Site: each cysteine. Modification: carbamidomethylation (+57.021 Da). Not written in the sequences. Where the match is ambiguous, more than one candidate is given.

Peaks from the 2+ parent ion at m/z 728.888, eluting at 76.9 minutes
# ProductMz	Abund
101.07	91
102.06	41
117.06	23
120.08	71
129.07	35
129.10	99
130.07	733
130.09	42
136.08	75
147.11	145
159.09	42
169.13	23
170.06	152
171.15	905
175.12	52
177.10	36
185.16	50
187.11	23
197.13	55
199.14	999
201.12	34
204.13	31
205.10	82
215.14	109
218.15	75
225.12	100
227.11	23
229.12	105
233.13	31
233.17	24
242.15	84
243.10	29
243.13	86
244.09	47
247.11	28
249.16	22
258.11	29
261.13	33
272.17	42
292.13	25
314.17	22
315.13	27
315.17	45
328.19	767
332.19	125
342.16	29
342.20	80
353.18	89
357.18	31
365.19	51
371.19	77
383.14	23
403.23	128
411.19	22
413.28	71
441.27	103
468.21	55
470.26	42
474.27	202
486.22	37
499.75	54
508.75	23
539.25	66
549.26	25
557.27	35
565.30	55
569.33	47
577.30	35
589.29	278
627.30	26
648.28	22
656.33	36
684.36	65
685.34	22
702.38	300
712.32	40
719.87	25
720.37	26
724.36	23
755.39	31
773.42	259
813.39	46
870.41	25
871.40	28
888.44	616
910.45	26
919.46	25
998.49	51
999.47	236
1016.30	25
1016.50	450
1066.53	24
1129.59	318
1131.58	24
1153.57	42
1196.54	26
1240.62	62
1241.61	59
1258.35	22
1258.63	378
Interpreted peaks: 147.11 is y1 +K | 218.15 is y2 +A | 332.19 is y3 +N | 403.23 is y4 +A | 474.27 is y5 +A | 589.29 is y6 +D | 702.38 is y7 +L | 773.42 is y8 +A | 888.44 is y9 +D | 1016.50 is y10 +Q | 508.75 is y10++ | 1129.59 is y11 +L | 565.30 is y11++ | 1258.63 is y12 +E | 199.14 is b2 +VV | 328.19 is b3 +E | 441.27 is b4 +L | 569.33 is b5 +Q | 684.36 is b6 +D | 755.39 is b7 +A | 129.10 is y1-H2O | 130.09 is y1-NH3 | 201.12 is y2-NH3 | 315.17 is y3-NH3 | 998.49 is y10-H2O | 999.47 is y10-NH3 | 499.75 is y10-H2O++ | 1240.62 is y12-H2O | 1241.61 is y12-NH3 | 171.15 is a2 | 413.28 is a4 | 720.37 is parent-NH3++ | 215.14 is int. EL-CO | 225.12 is int. EL-H2O | 229.12 is int. VE | 242.15 is int. LQ | 243.13 is int. EL | 244.09 is int. QD | 258.11 is int. DAA | 315.13 is int. QDA | 342.20 is int. VEL | 353.18 is int. ELQ-H2O | 357.18 is int. LQD | 371.19 is int. ELQ | 470.26 is int. VELQ | 486.22 is int. ELQD | 101.07 is imm(Q) | 102.06 is imm(E)
Likeliest peptide: VVELQDALDAANAK, probability 0.99
Theoretical neutral mass: 1455.7569 Da; Cleavages seen: 12 of 13; Protein's organism: Pristionchus pacificus; Observed mass: 1455.761 Da; Residues the ladder does not order: none

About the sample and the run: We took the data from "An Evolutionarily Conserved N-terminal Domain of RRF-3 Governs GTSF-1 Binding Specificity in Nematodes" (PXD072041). The study covers Caenorhabditis briggsae and Pristionchus pacificus. Conditions of this sample: material: whole animals (gravid adults); genotype: wild type; treatment: IgG control (rabbit IgG); time: adult; extract: immunoprecipitation. Peptides were generated by digestion with trypsin. Acquired on Q Exactive Plus with HCD.